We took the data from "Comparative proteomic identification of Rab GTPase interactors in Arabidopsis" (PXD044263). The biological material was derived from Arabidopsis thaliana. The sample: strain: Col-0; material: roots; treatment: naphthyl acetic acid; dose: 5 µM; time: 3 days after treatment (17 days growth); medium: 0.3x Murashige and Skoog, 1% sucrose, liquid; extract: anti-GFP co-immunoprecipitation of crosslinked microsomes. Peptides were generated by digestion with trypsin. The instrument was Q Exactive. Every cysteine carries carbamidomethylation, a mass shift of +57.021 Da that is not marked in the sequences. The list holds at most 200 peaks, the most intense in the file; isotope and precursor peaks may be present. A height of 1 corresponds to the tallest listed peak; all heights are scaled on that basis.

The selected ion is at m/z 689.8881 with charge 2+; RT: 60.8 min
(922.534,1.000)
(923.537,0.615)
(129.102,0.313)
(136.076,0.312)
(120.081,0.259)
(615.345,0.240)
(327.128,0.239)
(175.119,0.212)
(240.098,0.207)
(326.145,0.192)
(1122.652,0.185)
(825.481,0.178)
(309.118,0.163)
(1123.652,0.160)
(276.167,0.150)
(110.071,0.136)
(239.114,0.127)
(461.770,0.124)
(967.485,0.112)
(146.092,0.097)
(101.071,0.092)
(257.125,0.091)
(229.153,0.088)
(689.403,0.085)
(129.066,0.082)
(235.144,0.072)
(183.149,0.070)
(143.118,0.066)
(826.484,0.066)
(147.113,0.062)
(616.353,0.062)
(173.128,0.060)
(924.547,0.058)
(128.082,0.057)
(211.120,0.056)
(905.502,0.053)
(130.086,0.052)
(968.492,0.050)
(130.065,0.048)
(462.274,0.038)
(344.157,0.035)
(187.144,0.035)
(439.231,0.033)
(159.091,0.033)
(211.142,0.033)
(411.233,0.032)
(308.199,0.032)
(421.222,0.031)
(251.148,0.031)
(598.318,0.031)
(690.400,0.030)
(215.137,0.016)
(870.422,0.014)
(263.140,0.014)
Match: QQSLPPIPLETR
ID confidence: 0.99
Modified residues: none
Elemental formula: C61H103N17O19
Share of listed intensity explained: 63%
Bond coverage: 7 of 11
Observed mass: 1377.762 Da
Residues whose order the peaks leave open: P6-I7, P8-E10
Peak annotations: 101.071 a1, 175.119 y1, 239.114 b2-18, 240.098 b2-17, 257.125 b2, 276.167 y2, 308.199 int(LPP), 326.145 b3-18, 327.128 b3-17, 344.157 b3, 439.231 b4-18, 461.770 y8^2, 462.274 y8^2 iso1, 598.318 y5-17, 615.345 y5, 616.353 y5 iso1, 825.481 y7, 826.484 y7 iso1, 905.502 y8-17, 922.534 y8, 923.537 y8 iso1, 924.547 y8 iso2, 1122.652 y10, 1123.652 y10 iso1